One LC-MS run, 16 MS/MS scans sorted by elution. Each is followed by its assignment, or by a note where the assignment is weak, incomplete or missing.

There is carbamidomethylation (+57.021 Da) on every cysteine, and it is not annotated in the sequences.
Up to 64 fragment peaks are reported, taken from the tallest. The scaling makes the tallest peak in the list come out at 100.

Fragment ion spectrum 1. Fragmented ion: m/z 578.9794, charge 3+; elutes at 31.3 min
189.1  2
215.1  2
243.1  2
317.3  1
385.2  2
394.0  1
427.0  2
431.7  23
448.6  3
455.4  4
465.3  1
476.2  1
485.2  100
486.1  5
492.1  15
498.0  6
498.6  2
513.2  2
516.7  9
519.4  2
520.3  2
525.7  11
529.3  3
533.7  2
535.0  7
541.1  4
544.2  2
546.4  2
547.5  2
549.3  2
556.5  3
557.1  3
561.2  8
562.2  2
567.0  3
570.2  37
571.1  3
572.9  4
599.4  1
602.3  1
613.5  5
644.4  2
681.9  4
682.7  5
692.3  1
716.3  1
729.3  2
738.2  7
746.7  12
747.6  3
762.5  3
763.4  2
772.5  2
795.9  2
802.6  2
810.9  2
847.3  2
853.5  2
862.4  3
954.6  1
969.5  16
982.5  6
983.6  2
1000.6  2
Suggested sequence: IEEHDKPGALNAQALK selected as M+1
ID confidence: likely
Other contenders: n/a
Neutral mass: 1733.916 Da (M+1 peak)
Matched peaks:
215.1 a2+
613.5 y12++
681.9 y13++
746.7 y14++
810.9 y15++
982.5 y10+
983.6 y10+ isotope

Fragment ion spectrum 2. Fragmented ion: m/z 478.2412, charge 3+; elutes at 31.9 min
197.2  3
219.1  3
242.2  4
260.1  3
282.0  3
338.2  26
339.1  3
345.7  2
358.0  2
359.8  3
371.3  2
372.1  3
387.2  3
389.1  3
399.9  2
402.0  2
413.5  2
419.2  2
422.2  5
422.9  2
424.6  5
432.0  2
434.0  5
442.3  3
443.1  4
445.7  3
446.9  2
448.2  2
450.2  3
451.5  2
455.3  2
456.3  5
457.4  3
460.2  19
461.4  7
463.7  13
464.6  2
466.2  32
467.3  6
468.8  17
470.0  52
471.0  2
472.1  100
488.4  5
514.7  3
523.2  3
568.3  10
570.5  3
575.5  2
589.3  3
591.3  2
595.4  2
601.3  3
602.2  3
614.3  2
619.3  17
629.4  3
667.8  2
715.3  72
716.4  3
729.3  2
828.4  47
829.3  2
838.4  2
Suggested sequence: TGGDAPDQTTTIVR selected as M+1
ID confidence: confident
Other contenders: n/a
Formula: C58H98N18O24 | Intensity explained: 23% | Bonds covered: 5 of 13 | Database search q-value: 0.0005 | Neutral mass: 1431.702 Da (M+1 peak)
Matched peaks:
387.2 y3+
402.0 b5+
463.7 b10-H2O++
472.1 parent-H2O+++
488.4 y4+
589.3 y5+
614.3 b7+

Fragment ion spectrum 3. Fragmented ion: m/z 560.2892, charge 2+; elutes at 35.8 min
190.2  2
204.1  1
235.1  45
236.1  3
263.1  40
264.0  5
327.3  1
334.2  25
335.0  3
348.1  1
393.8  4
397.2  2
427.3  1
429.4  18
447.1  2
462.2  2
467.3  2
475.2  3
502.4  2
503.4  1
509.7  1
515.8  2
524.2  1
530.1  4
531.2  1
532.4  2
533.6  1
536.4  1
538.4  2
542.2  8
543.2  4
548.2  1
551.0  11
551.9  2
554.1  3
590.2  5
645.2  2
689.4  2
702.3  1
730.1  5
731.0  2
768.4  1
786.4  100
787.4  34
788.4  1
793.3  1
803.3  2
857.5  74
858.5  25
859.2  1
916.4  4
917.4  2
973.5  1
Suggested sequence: M(+31.99)VAPVDGTIGK
ID confidence: probable
Other contenders: n/a
Formula: C47H82N12O17S | Intensity explained: 84% | Bonds covered: 5 of 10 | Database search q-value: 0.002 | Neutral mass: 1118.564 Da
Matched peaks:
235.1 a2+
263.1 b2+
334.2 b3+
393.8 y8++
429.4 y9++
475.2 y5+
530.1 b5+
531.2 b5+ isotope
551.0 parent-H2O++
590.2 y6+
786.4 y8+
787.4 y8+ isotope
857.5 y9+
858.5 y9+ isotope
916.4 b9+
917.4 b9+ isotope

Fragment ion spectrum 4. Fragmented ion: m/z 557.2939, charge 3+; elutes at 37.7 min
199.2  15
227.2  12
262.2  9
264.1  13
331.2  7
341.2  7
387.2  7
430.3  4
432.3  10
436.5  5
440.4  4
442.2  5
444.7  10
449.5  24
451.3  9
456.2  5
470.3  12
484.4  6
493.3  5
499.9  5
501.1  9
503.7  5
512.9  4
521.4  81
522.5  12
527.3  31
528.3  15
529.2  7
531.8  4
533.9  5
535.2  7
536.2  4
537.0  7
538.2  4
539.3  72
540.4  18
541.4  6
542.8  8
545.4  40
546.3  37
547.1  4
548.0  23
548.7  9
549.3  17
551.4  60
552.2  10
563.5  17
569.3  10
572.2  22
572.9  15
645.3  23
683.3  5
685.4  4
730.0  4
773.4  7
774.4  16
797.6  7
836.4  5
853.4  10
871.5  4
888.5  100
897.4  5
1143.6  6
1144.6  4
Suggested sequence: TGLRPM(+15.99)TPDGTPVVGR
ID confidence: confident
Other contenders: n/a
Formula: C70H120N22O23S | Intensity explained: 34% | Bonds covered: 7 of 15 | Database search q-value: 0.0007 | Neutral mass: 1668.860 Da | Termini: one end was not made by the enzyme
Matched peaks:
264.1 y5++
331.2 y3+
387.2 b7++
430.3 y4+
449.5 y9++
493.3 b9++
499.9 y10++
521.4 b10++
527.3 y5+
528.3 y5+ isotope
551.4 parent-H2O+++
563.5 b11-H2O++
572.2 b11++
685.4 y7+
773.4 b7+
897.4 y9+
1143.6 b11+
1144.6 b11+ isotope

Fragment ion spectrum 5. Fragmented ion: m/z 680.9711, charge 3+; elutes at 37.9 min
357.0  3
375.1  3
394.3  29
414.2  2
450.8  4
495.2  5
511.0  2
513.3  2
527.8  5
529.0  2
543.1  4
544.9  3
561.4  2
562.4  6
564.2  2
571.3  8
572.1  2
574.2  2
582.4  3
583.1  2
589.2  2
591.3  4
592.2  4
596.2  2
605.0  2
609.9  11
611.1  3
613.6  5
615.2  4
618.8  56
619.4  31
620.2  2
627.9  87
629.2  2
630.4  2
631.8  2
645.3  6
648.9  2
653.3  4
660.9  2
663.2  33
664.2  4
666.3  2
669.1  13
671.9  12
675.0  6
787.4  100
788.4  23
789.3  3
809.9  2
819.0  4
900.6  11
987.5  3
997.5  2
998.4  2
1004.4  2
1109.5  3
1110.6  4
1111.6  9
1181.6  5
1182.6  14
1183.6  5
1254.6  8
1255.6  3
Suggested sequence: GHDVQDADDTSIPADVEEK
ID confidence: probable
Other contenders: n/a
Formula: C83H129N23O37 | Intensity explained: 62% | Bonds covered: 6 of 18 | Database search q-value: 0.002 | Neutral mass: 2039.891 Da | Termini: one end was not made by the enzyme
Matched peaks:
394.3 y7++
527.8 b10++
544.9 y10++
571.3 b11++
618.8 b12-H2O++
619.4 y5+
620.2 y5+ isotope
627.9 b12++
787.4 y7+
788.4 y7+ isotope
819.0 b16++
900.6 y8+
987.5 y9+
1254.6 b12+
1255.6 b12+ isotope

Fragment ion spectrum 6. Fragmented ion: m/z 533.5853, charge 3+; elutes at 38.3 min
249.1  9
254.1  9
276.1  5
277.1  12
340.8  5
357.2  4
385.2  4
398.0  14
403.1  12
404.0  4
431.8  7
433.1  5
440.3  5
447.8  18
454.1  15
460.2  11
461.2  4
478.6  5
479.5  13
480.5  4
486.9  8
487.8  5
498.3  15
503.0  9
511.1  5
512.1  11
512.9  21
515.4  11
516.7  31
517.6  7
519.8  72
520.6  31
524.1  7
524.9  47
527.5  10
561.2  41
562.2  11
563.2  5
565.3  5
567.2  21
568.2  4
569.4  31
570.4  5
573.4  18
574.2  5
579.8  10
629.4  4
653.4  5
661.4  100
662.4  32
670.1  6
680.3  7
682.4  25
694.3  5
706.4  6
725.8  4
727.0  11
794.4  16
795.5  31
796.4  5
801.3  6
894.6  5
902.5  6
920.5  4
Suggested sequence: no reliable match
Neutral mass: 1597.734 Da

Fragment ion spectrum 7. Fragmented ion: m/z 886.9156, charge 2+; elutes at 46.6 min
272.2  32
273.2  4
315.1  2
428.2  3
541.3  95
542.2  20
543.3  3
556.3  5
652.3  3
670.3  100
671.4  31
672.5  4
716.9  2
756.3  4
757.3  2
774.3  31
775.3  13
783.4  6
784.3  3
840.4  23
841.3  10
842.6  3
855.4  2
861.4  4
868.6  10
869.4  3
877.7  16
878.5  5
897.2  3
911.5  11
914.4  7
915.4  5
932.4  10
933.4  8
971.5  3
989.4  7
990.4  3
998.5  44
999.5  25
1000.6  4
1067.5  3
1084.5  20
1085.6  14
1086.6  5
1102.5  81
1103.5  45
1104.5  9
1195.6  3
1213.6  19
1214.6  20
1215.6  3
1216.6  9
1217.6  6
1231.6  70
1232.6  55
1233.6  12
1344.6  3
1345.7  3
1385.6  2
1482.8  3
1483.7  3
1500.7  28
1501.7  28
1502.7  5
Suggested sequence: NEANNQEPFWLHSGK selected as M+2
ID confidence: probable
Other contenders: n/a
Formula: C78H111N23O25 | Intensity explained: 15% | Bonds covered: 5 of 14 | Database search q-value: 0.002 | Neutral mass: 1771.817 Da (M+2 peak)
Matched peaks:
315.1 b3+
428.2 y4+
541.3 y5+
542.2 y5+ isotope
783.4 b7-NH3+
784.3 b7-NH3+ isotope
897.2 b8+
971.5 y8+
1213.6 b10-NH3+

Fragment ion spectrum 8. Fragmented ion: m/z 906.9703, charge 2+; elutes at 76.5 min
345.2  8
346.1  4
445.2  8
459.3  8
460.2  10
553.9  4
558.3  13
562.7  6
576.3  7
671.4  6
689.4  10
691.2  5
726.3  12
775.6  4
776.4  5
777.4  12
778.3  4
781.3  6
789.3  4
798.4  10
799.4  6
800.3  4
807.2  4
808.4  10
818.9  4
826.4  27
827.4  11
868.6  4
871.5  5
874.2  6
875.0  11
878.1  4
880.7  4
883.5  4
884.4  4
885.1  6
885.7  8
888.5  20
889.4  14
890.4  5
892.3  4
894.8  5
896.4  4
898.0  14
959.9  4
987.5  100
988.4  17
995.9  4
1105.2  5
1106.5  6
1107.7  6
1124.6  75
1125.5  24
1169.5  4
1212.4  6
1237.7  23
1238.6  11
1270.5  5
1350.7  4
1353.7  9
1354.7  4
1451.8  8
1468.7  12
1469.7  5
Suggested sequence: M(+31.99)VVTLIHPIAMDDGLR
ID confidence: probable
Other contenders: n/a
Formula: C78H133N21O24S2 | Intensity explained: 67% | Bonds covered: 9 of 15 | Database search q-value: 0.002 | Neutral mass: 1811.926 Da
Matched peaks:
345.2 y3+
445.2 b4-H2O+
460.2 y4+
558.3 b5-H2O+ or y5-NH3+
576.3 b5+
671.4 b6-H2O+
689.4 b6+
777.4 y7+
778.3 y7+ isotope
798.4 a7+
808.4 b7-H2O+
826.4 b7+
827.4 b7+ isotope
898.0 parent-H2O++
987.5 y9+
988.4 y9+ isotope
1106.5 y10-H2O+
1107.7 b10+
1124.6 y10+
1125.5 y10+ isotope
1237.7 y11+
1350.7 y12+
1353.7 b12+
1354.7 b12+ isotope
1451.8 y13+
1468.7 b13+
1469.7 b13+ isotope

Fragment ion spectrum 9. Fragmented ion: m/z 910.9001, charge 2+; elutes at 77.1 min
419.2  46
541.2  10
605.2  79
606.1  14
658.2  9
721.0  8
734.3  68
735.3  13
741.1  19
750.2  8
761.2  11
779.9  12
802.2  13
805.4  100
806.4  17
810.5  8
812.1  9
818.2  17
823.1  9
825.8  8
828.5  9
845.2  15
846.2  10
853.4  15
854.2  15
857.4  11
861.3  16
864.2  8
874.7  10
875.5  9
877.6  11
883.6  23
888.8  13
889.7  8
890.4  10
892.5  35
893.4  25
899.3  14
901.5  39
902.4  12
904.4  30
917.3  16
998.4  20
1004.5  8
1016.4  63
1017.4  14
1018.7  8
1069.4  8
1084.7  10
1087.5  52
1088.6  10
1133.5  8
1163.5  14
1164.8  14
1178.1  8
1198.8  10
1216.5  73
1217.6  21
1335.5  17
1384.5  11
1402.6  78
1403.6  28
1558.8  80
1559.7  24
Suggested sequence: DALDAGDCVVAEWRPM(+15.99)
ID confidence: confident
Other contenders: n/a
Formula: C76H117N21O27S2 | Intensity explained: 71% | Bonds covered: 11 of 15 | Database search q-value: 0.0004 | Neutral mass: 1819.786 Da | Termini: one end was not made by the enzyme
Matched peaks:
419.2 y3+
605.2 y4+
606.1 y4+ isotope
658.2 b7+
734.3 y5+
735.3 y5+ isotope
805.4 y6+
806.4 y6+ isotope
818.2 b8+
828.5 b15++
853.4 y15++
899.3 b9-H2O+
901.5 parent-H2O++
904.4 y7+
917.3 b9+
998.4 b10-H2O+
1016.4 b10+
1017.4 b10+ isotope
1069.4 b11-H2O+
1087.5 b11+
1088.6 b11+ isotope
1163.5 y9+
1216.5 b12+
1217.6 b12+ isotope
1335.5 y11+
1384.5 b13-H2O+
1402.6 b13+
1403.6 b13+ isotope
1558.8 b14+
1559.7 b14+ isotope

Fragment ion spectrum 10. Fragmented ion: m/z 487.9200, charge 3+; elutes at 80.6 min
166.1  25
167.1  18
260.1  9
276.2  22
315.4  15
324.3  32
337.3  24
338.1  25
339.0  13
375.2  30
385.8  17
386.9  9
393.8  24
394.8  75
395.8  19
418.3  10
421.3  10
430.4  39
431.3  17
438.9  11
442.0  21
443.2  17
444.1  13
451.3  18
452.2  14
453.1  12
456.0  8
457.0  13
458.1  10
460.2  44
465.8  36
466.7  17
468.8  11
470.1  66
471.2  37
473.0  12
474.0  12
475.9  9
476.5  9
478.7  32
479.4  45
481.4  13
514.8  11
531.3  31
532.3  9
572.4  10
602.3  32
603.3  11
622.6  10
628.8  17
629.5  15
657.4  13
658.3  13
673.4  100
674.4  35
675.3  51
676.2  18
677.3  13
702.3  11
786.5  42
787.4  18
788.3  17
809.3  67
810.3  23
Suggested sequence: EGM(+15.99)NNIIAAIEAAK selected as M+1
ID confidence: probable
Other contenders: n/a
Formula: C61H105N17O22S | Intensity explained: 38% | Bonds covered: 5 of 13 | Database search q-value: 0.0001 | Neutral mass: 1460.738 Da (M+1 peak)
Matched peaks:
337.3 y7++
393.8 y8++
394.8 b7++
418.3 y4+
430.4 b8++
465.8 b9++
531.3 y5+
532.3 y5+ isotope
602.3 y6+
603.3 y6+ isotope
658.3 b6-NH3+ or b13++
673.4 y7+
674.4 y7+ isotope
675.3 b6+
676.2 b6+ isotope
786.5 y8+
787.4 y8+ isotope

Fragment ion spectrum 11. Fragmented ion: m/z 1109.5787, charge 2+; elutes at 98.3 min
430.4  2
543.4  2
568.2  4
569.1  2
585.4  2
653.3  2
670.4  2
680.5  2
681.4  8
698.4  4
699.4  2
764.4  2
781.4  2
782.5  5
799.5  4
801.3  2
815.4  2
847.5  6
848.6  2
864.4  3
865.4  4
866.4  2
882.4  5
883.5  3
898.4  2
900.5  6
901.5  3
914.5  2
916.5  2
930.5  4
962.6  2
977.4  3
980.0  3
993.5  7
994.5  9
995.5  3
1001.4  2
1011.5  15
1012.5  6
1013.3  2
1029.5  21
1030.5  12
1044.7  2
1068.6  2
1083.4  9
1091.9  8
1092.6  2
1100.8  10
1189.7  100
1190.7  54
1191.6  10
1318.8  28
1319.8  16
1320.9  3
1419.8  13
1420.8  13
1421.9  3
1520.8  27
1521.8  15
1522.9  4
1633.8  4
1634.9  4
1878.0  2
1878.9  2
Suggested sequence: QLVDEITTEPDYEAALAVLK
ID confidence: confident
Other contenders: n/a
Formula: C99H160N22O35 | Intensity explained: 76% | Bonds covered: 8 of 19 | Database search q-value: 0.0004 | Neutral mass: 2217.143 Da | Termini: one end was not made by the enzyme
Matched peaks:
430.4 y4+
543.4 y5+
568.2 b5-NH3+
585.4 b5+
680.5 b6-H2O+
681.4 b6-NH3+
698.4 b6+
699.4 b6+ isotope
781.4 b7-H2O+
782.5 b7-NH3+
799.5 b7+
882.4 b8-H2O+
900.5 b8+
901.5 b8+ isotope
1011.5 b9-H2O+
1029.5 b9+
1030.5 b9+ isotope
1092.6 y10+
1100.8 parent-H2O++
1189.7 y11+
1190.7 y11+ isotope
1318.8 y12+
1319.8 y12+ isotope
1419.8 y13+
1420.8 y13+ isotope
1520.8 y14+
1521.8 y14+ isotope
1633.8 y15+
1634.9 y15+ isotope

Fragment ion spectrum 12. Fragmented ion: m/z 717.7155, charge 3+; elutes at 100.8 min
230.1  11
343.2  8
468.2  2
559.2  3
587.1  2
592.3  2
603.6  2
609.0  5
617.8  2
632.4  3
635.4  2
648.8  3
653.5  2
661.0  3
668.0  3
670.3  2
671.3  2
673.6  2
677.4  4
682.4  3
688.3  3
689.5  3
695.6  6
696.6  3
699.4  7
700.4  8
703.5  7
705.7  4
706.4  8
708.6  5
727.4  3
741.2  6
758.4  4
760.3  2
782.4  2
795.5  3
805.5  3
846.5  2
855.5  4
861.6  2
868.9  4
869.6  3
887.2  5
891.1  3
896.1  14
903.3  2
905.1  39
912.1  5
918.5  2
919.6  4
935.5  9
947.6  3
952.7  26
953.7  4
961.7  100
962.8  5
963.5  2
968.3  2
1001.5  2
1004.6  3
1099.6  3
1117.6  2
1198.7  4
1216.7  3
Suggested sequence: EALTFDDVLLVPAHSTVLPN
ID confidence: confident
Other contenders: n/a
Formula: C98H155N23O31 | Intensity explained: 57% | Bonds covered: 9 of 19 | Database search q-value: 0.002 | Neutral mass: 2150.125 Da | Termini: one end was not made by the enzyme
Matched peaks:
230.1 y2+
343.2 y3+
677.4 b6+
795.5 y15++
855.5 b16++
896.1 b17-H2O++
905.1 b17++
919.6 y17++
935.5 y9+
952.7 b18-H2O++
961.7 b18++
1004.6 b9+
1117.6 b10+
1216.7 b11+

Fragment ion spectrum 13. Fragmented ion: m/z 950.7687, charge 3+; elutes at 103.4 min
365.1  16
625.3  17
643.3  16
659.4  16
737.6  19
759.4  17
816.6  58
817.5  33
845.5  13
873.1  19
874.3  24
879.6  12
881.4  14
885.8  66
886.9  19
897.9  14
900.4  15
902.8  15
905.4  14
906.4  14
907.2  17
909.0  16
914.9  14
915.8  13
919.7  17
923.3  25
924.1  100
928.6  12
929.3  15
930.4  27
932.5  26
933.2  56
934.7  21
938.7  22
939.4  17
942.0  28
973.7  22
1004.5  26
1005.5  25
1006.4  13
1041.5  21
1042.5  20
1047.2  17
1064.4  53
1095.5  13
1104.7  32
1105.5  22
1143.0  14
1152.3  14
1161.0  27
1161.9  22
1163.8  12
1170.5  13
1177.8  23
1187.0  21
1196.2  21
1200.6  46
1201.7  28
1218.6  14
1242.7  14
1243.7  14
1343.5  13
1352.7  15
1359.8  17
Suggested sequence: EDLTALDFVTIDSASTEDM(+15.99)DDALFAK selected as M+1
ID confidence: probable
Other contenders: n/a
Formula: C122H189N27O49S | Intensity explained: 25% | Bonds covered: 10 of 25 | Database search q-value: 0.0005 | Neutral mass: 2849.284 Da (M+1 peak)
Matched peaks:
365.1 y3+
625.3 b6-H2O+
643.3 b6+
816.6 y15++
873.1 y16++
905.4 b8+
923.3 y17++
1004.5 b9+
1041.5 y9+
1161.0 y21++
1170.5 y10+
1196.2 y22++
1200.6 b11-H2O+
1201.7 b11-H2O+ isotope
1218.6 b11+

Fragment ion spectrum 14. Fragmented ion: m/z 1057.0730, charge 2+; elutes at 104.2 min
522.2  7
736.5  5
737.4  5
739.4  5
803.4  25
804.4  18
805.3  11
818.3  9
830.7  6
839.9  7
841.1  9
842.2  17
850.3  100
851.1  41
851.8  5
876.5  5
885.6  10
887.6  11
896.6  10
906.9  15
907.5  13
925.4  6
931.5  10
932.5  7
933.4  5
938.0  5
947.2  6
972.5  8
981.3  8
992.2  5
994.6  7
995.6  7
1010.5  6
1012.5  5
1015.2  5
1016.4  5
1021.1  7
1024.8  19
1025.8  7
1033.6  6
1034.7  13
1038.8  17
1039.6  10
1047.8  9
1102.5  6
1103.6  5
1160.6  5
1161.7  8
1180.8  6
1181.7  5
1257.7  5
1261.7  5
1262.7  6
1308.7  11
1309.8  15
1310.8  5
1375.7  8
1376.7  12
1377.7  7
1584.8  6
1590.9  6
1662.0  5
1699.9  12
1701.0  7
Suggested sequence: WLIPLLN(+0.98)TTQQPALAEM(+15.99)R selected as M+1
ID confidence: possible
Other contenders: WLIPLLNTTQQPALAEM(+15.99)R selected as M+2, unlikely
The extra dalton could be deamidation or an isotope peak.
Neutral mass: 2112.131 Da (M+1 peak)
Matched peaks (top candidate):
522.2 y4+
736.5 b6+
803.4 y7+
850.3 y15++
906.9 y16++
931.5 y8+
932.5 y8+ isotope
1047.8 parent-H2O++
1160.6 y10+
1181.7 b10+
1261.7 y11+
1309.8 b11+
1310.8 b11+ isotope
1376.7 y12+
1377.7 y12+ isotope
1584.8 y14-H2O+
1590.9 b14+
1662.0 b15+
1699.9 y15+
1701.0 y15+ isotope

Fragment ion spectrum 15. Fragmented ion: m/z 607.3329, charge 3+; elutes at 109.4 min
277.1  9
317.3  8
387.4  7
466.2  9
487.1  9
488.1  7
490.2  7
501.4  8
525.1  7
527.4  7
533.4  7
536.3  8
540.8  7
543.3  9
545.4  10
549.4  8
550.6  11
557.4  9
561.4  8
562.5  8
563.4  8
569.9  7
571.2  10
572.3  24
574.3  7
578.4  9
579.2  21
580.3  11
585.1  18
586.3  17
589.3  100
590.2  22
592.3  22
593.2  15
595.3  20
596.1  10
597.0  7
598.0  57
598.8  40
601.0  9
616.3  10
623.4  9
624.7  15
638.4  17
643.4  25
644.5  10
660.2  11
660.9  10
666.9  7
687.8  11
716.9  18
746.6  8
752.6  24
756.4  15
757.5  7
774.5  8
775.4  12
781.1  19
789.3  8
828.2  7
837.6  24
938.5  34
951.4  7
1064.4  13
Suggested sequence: N(+0.98)GATTVASTM(+15.99)IIAALAGIK
ID confidence: probable
Other contenders: n/a
Formula: C78H138N20O27S | Intensity explained: 41% | Bonds covered: 12 of 18 | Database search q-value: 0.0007 | Neutral mass: 1818.977 Da
Matched peaks:
317.3 y3+
501.4 y5+
545.4 b6+
572.3 y6+
589.3 b12++
616.3 b7+
624.7 b13++
638.4 y13++
643.4 y7+
644.5 y7+ isotope
660.2 b14++
687.8 y14++
716.9 b15++
752.6 b16++
756.4 y8+
757.5 y8+ isotope
781.1 b17++
837.6 b18++
951.4 b10+
1064.4 b11+

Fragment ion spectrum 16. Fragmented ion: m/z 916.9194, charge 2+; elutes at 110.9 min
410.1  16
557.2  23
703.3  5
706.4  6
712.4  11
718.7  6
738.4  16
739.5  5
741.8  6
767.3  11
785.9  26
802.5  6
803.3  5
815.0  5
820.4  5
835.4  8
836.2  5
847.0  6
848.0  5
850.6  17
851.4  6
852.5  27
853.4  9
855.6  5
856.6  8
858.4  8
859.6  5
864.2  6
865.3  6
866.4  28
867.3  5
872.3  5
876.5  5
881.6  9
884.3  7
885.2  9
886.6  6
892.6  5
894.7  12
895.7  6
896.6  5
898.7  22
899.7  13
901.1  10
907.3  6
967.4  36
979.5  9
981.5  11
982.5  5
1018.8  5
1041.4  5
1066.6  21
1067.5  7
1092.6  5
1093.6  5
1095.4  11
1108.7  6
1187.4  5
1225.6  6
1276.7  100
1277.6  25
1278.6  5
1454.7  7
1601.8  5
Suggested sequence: DFFM(+15.99)PIVDNPFDFGR
ID confidence: confident
Other contenders: n/a
Formula: C86H117N19O24S | Intensity explained: 59% | Bonds covered: 9 of 14 | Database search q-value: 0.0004 | Neutral mass: 1831.824 Da | Termini: one end was not made by the enzyme
Matched peaks:
410.1 b3+
557.2 b4+
712.4 y12++
738.4 y6+
767.3 b6+
785.9 y13++
835.4 y7-NH3+
850.6 y14-H2O++
852.5 y7+
853.4 y7+ isotope
866.4 b7+
867.3 b7+ isotope
967.4 y8+
981.5 b8+
982.5 b8+ isotope
1066.6 y9+
1095.4 b9+
1276.7 y11+
1277.6 y11+ isotope
1454.7 b12+
1601.8 b13+

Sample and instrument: Sampled organism(s): Escherichia coli. The sample: method: C18 nanoLC, Orbitrap Fusion Lumos, positive mode, DDA CID. The proteins had been digested by trypsin. Fragmentation was carried out by CID. Fragments were measured at unit resolution, so match them within 0.5 m/z.